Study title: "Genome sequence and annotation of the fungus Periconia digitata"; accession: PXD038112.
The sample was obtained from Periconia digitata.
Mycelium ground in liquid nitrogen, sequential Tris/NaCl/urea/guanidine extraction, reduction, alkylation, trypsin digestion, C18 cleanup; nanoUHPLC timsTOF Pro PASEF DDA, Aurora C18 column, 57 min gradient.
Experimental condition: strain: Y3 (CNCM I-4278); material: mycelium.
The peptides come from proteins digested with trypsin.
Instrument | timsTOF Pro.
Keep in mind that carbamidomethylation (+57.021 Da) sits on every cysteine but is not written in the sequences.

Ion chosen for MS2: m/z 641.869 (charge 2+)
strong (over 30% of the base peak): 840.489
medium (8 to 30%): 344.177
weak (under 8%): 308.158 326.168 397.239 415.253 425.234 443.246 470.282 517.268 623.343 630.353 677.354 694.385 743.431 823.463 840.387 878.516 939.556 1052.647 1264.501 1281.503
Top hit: ETLVPLINANAK
Certainty: near certain, 99%
Modifications: none
Elemental formula: C57H99N15O18
Theoretical neutral mass: 1281.7293 Da
Intensity explained: 90%
Cleavages seen: 6 of 11
Protein match: Eukaryotic translation initiation factor 3 subunit J (HCR1, A0A9W4XUU4)
Order not fixed by the main ion series: E1-T2, N8-K12
Labelled peaks: [(326.168, "b3-H2O"), (344.177, "b3"), (415.253, "a4"), (425.234, "b4-H2O"), (443.246, "b4"), (470.282, "y9^2+"), (517.268, "y5"), (623.343, "int. PLINAN"), (630.353, "y6"), (743.431, "y7"), (823.463, "y8-NH3"), (840.489, "y8"), (939.556, "y9"), (1052.647, "y10")]